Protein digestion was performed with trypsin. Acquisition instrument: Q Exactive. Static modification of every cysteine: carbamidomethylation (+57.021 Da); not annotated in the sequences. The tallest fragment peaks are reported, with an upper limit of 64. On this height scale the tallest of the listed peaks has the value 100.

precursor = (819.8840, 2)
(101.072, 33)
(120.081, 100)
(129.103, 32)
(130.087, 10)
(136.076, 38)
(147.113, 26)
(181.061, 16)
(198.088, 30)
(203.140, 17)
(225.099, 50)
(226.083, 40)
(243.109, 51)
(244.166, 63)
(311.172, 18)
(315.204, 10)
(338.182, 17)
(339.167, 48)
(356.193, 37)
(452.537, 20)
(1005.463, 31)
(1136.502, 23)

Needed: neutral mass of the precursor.
Multiplying (m/z − 1.00728) by 2 gives a neutral mass of 1637.753 Da.

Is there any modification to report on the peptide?
Nope.

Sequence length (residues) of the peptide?
The peptide is 14 residues long.

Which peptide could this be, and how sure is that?
QNLFMGEDQFNAPK
ID confidence: confident

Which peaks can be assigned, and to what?
a1 101.072; Imm-F 120.081; y1-H2O 129.103; y1-NH3 130.087; y1 147.113; b2-H2O 225.099; b2-NH3 226.083; b2 243.109; y2 244.166; y3 315.204; b3-H2O 338.182; b3-NH3 339.167; b3 356.193; y9 1005.463; y10 1136.502